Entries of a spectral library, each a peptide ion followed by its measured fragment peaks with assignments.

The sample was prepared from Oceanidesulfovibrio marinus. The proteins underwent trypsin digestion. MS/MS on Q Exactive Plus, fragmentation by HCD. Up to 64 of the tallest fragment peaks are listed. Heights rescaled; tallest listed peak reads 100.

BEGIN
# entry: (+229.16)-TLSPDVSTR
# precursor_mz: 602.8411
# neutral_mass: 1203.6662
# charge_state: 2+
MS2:
112.087; I=10.1 "imm(R-NH3)"
114.066; I=6.1
115.087; I=6.1
116.071; I=5.7
136.075; I=7.9
150.706; I=5.9
157.108; I=4.7 "y1-H2O"
158.092; I=22.7 "y1-NH3"
173.149; I=5.0
175.119; I=100.0 "y1"
175.156; I=4.7
176.160; I=6.6
188.159; I=4.9
220.310; I=7.8
220.328; I=18.7
220.884; I=5.4
220.894; I=8.2
220.905; I=7.1
229.129; I=16.1
230.170; I=57.1 "cleaved tag"
246.155; I=5.9
287.191; I=4.6
289.206; I=5.8
301.667; I=5.9
317.201; I=14.0
330.176; I=5.4
331.217; I=16.7 "b1"
346.170; I=6.9 "y3-NH3"
351.731; I=6.0
376.275; I=4.7
420.210; I=5.2
436.275; I=5.1
444.301; I=9.2 "b2"
448.251; I=20.4
462.266; I=74.1 "y4"
464.271; I=14.0
531.332; I=15.8 "b3"
570.326; I=22.3
570.860; I=34.8
577.293; I=6.4 "y5"
580.299; I=18.9
593.309; I=21.9
593.832; I=14.4 "precursor-H2O++"
627.332; I=12.2
674.346; I=6.2 "y6"
728.380; I=5.2
743.413; I=56.9 "b5"
756.378; I=22.6
761.374; I=4.8 "y7"
842.484; I=7.3 "b6"
857.423; I=9.0
874.460; I=8.3 "y8"
887.423; I=10.9
929.507; I=7.8 "b7"
940.460; I=11.2
958.470; I=12.0
974.453; I=11.2
1029.502; I=7.5
1045.493; I=15.9
1046.488; I=30.0
1047.512; I=24.0
1048.502; I=23.9
1049.492; I=17.7
1050.536; I=9.4
END
Match confidence: 99%

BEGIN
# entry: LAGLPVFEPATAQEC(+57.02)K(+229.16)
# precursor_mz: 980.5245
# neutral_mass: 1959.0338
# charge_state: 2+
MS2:
120.081; I=4.9 "imm(F)"
125.950; I=3.1
136.075; I=3.0
143.118; I=5.3
156.076; I=6.3
157.133; I=4.0 "a2"
159.091; I=2.9
169.133; I=25.8 "PV-CO internal"
185.128; I=14.3 "b2"
197.128; I=31.0 "PV internal"
210.025; I=4.9
214.155; I=5.1 "a3"
230.170; I=10.4 "cleaved tag"
242.149; I=68.0 "b3"
248.180; I=13.8
253.129; I=2.7
253.191; I=3.3
268.165; I=2.8 "GLP internal"
277.118; I=8.5 "FE internal"
310.212; I=4.9 "LPV internal"
327.238; I=33.3 "a4"
329.238; I=2.8
339.202; I=3.9 "AGLP internal"
344.196; I=21.4 "PVF internal"
355.233; I=7.6 "b4"
376.275; I=14.4 "y1"
410.275; I=2.8
424.290; I=3.5 "a5"
438.270; I=8.2
445.243; I=9.1
452.286; I=2.5 "b5"
473.238; I=34.8 "PVFE internal"
489.359; I=3.0
523.360; I=5.6 "a6"
536.305; I=13.8 "y2"
551.354; I=4.5 "b6"
567.294; I=23.4 "y8++"
585.338; I=5.5
586.324; I=2.9
665.348; I=9.9 "y3"
670.426; I=3.5
686.386; I=2.9
705.350; I=2.6 "y10++"
714.382; I=9.0
733.399; I=3.9
755.460; I=2.7
793.406; I=13.8 "y4"
799.471; I=4.0
803.410; I=15.8 "y12++"
819.419; I=4.7
825.503; I=8.6
843.514; I=4.8
864.443; I=13.8 "y5"
917.458; I=3.2
965.493; I=10.4 "y6"
1036.531; I=5.3 "y7"
1116.558; I=2.7 "y8-NH3"
1132.580; I=4.0
1133.581; I=100.0 "y8"
1244.609; I=5.0 "y9-H2O"
1262.623; I=18.6 "y9"
1409.692; I=18.2 "y10"
1508.764; I=2.7 "y11"
1605.813; I=23.4 "y12"
END
Match confidence: 99%

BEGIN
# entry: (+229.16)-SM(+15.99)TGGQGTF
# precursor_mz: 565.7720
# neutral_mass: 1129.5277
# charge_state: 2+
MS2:
101.071; I=5.4 "imm(Q)"
110.071; I=7.6
112.087; I=11.6
113.071; I=6.6
115.087; I=5.4
120.081; I=22.7 "imm(F)"
158.092; I=22.2
159.076; I=11.7
166.086; I=33.1 "y1"
175.119; I=100.0
186.087; I=9.5
187.071; I=11.5
220.504; I=22.8
229.130; I=5.9
230.170; I=48.4 "cleaved tag"
248.180; I=5.3
255.108; I=5.2
262.118; I=6.1
267.134; I=11.6 "y2"
272.135; I=14.4
274.140; I=5.5
287.134; I=5.5
301.244; I=11.0
302.651; I=8.0
306.145; I=22.1 "y3-H2O"
311.657; I=6.0
329.238; I=16.2
330.234; I=9.9
340.167; I=6.0
344.156; I=19.7
348.681; I=5.3
358.228; I=23.1
432.708; I=9.1
459.266; I=18.3
464.238; I=5.5 "b2"
471.311; I=11.6
501.323; I=44.9
530.237; I=6.0
542.352; I=8.7
544.322; I=11.0
548.247; I=19.4 "y6-H2O"
556.819; I=21.4
572.359; I=14.3
615.329; I=6.0 "b5-CH4SO"
622.307; I=16.9 "b4"
659.347; I=9.0
671.393; I=16.6
679.328; I=12.0 "b5"
702.388; I=5.5
742.430; I=22.0
743.389; I=8.5 "b6-CH4SO"
772.421; I=12.7
803.436; I=20.8
807.388; I=17.4 "b6"
841.498; I=8.5
864.409; I=6.6 "b7"
900.492; I=6.4
902.506; I=7.4
955.537; I=8.3
971.528; I=10.6
972.528; I=22.4
973.537; I=25.1
974.539; I=26.4
977.553; I=14.5
END
Match confidence: 99%

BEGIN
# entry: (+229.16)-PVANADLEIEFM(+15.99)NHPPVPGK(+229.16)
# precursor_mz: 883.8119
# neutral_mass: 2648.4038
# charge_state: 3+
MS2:
110.072; I=48.3 "imm(H)"
120.081; I=4.9 "imm(F)"
136.076; I=4.0
175.119; I=4.3
224.113; I=6.1
230.170; I=29.9 "cleaved tag"
243.134; I=4.6 "LE internal"
248.180; I=8.7
265.678; I=3.8 "y3++"
294.181; I=7.1 "PPV internal"
376.275; I=17.1 "y1"
398.296; I=4.6 "a2"
412.265; I=72.9 "y6++"
426.291; I=9.2 "b2"
437.253; I=3.6
471.789; I=4.3
480.793; I=6.3 "y7++"
489.358; I=3.6
497.327; I=6.3 "b3"
520.283; I=7.9
529.314; I=3.3
530.349; I=70.7 "y3"
562.290; I=4.2
576.289; I=16.0
576.838; I=4.1
611.379; I=4.8
629.419; I=5.9 "y4"
632.832; I=3.9
633.333; I=4.4
641.348; I=7.7
668.349; I=5.4
684.866; I=7.0 "y10++"
726.470; I=26.1 "y5"
783.720; I=4.0
797.434; I=15.6 "b6"
822.411; I=3.6
823.523; I=100.0 "y6"
851.977; I=20.0
856.801; I=9.3
859.952; I=7.4
862.476; I=53.2 "precursor-CH4SO+++"
867.952; I=7.3
877.805; I=4.5 "precursor-H2O+++"
878.136; I=12.9 "precursor-NH3+++"
881.953; I=7.3
891.442; I=5.1
891.943; I=6.5
899.953; I=11.0
910.520; I=6.5 "b7"
913.949; I=11.7 "b14++"
914.453; I=15.3 "b14++ 13C"
926.992; I=3.5 "y14++"
1014.510; I=5.6
1028.541; I=4.1
1039.561; I=17.4 "b8"
1061.038; I=6.0
1152.648; I=9.1 "b9"
1246.646; I=4.2
1281.686; I=11.6 "b10"
1314.691; I=3.7
1315.694; I=4.6
1428.761; I=4.5 "b11"
1625.844; I=4.9 "b13-CH4SO"
1689.822; I=4.5 "b13"
END
Match confidence: 99%

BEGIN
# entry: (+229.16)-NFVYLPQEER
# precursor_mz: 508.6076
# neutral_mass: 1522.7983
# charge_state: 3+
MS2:
100.112; I=3.3
102.055; I=2.7 "imm(E)"
110.071; I=24.1
115.087; I=5.1
120.081; I=16.8 "imm(F)"
136.075; I=75.2 "imm(Y)"
158.092; I=4.0 "y1-NH3"
174.055; I=2.8
175.119; I=26.0 "y1"
198.123; I=3.5 "PQ-CO internal"
206.075; I=2.4
220.722; I=3.4
226.118; I=11.2 "PQ internal"
230.170; I=16.3 "cleaved tag"
233.164; I=3.3
248.180; I=3.0
249.159; I=3.4
263.138; I=3.0 "VY internal"
281.680; I=2.6
295.677; I=3.6
304.161; I=21.1 "y2"
321.147; I=6.6 "y5-NH3++"
329.661; I=39.9 "y5++"
341.179; I=3.9
344.212; I=14.4 "b1"
345.194; I=2.3
355.160; I=5.5 "PQE internal"
362.205; I=8.2
376.275; I=17.2
390.200; I=31.2
409.229; I=3.2
416.233; I=3.2
433.204; I=9.1 "y3"
444.297; I=4.5
463.285; I=7.9 "a2"
491.280; I=50.6 "b2"
496.264; I=7.0
505.317; I=2.8
511.280; I=3.4
513.359; I=2.4
515.338; I=4.9
533.280; I=3.2
533.797; I=4.9
539.338; I=7.6
543.250; I=2.4 "y4-H2O"
544.236; I=4.6 "y4-NH3"
544.292; I=12.5
548.323; I=2.4
561.262; I=14.3 "y4"
562.353; I=7.4 "a3"
573.331; I=2.3
590.349; I=75.1 "b3"
636.345; I=2.5
641.289; I=5.1 "y5-NH3"
658.314; I=100.0 "y5"
674.382; I=3.0
686.405; I=3.7
725.417; I=8.7 "a4"
752.409; I=3.0
753.412; I=58.3 "b4"
771.399; I=6.2 "y6"
842.410; I=3.5
866.495; I=4.6 "b5"
934.462; I=8.8 "y7"
END
Match confidence: 99%